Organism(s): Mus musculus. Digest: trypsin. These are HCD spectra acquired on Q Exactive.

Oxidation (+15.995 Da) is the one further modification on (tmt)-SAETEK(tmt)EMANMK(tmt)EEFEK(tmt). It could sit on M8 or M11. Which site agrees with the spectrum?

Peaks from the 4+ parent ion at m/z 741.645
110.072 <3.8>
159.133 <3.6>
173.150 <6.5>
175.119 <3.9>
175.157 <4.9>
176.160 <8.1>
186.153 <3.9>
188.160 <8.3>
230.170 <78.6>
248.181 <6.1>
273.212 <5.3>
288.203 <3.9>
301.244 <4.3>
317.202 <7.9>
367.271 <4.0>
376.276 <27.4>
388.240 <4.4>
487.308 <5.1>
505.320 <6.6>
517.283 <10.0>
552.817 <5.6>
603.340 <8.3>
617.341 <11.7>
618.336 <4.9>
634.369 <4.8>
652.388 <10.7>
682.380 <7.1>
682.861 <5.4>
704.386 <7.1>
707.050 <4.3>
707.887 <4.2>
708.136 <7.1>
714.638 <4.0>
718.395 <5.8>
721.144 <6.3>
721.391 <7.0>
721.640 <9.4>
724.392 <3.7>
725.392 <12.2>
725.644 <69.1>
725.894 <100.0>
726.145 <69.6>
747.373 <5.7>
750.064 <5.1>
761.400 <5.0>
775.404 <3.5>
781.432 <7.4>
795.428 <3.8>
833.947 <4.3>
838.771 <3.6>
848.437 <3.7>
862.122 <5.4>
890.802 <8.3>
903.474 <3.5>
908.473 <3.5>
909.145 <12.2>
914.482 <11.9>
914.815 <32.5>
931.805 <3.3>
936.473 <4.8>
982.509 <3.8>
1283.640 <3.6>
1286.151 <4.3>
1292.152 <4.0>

The ions b8 2+ at 682.861, y7 2+ at 707.887 and b10 2+ at 775.404 fit M11 and not M8. The site turns out to be M11: (tmt)-SAETEK(tmt)EMANM(ox)K(tmt)EEFEK(tmt).

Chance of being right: 99%
Peak identities: 230.170 [tag ion] | 317.202 [b1] | 376.276 [y1] | 388.240 [b2] | 487.308 [y2-H2O] | 505.320 [y2] | 517.283 [b3] | 552.817 [b6 2+] | 617.341 [b7 2+] | 618.336 [b4] | 634.369 [y6 2+] | 652.388 [y3] | 682.861 [b8 2+] | 707.887 [y7 2+] | 725.644 [parent-CH4SO 4+] | 725.894 [parent-CH4SO 4+ isotope] | 726.145 [parent-CH4SO 4+ 2nd isotope] | 747.373 [b5] | 775.404 [b10 2+] | 781.432 [y4]